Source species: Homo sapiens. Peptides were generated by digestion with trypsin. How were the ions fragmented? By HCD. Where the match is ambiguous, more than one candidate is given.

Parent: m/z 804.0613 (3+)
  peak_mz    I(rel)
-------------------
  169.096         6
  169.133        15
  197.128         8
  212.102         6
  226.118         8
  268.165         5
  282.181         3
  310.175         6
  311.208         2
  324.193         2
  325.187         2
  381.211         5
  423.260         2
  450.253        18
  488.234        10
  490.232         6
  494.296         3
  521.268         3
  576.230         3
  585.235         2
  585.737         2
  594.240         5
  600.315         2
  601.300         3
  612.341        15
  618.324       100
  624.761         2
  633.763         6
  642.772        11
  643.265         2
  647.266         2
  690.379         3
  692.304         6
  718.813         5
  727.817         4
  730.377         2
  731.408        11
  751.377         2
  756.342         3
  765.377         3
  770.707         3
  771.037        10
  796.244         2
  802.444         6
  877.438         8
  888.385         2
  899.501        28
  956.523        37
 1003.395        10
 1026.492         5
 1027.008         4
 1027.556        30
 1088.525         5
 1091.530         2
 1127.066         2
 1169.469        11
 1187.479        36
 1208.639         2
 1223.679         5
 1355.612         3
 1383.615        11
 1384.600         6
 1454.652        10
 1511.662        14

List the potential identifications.
- GTAEDEERDPSPVAGPALPPNYK	near certain

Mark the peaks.
mz,ion
618.324,y5
956.523,y9
1187.479,b11
1027.556,y10
899.501,y8
450.253,y8++
612.341,y12++
169.133,internal-PV-CO
1511.662,b15
642.772,b12++
731.408,y6
1169.469,b11-H2O
1383.615,b13
1454.652,b14
1003.395,b9
226.118,internal-AGP
197.128,internal-PV
633.763,b12-H2O++
802.444,y7
212.102,b3-H2O
169.096,internal-PA
692.304,b13++
310.175,y2
718.813,b14-H2O++
1026.492,y19++
594.240,b11++
381.211,internal-PSPV
1223.679,y12
268.165,internal-PVA
727.817,b14++
601.300,y5-NH3
756.342,b15++
282.181,internal-PAL
1355.612,a13
521.268,y4
325.187,internal-PVAG
585.737,b11-NH3++
585.235,b11-H2O++
888.385,b8

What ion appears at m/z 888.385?
m/z 888.385 is assigned as b8, that is, the first 8 residues (GTAEDEER), charge 1+.

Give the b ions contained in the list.
b8, b9, b11, b12, b13, b14 and b15.

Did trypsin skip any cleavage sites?
No cut occurred after R8, so the count is 1.

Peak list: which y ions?
y2, y4, y5, y6, y7, y8, y9, y10, y12 and y19.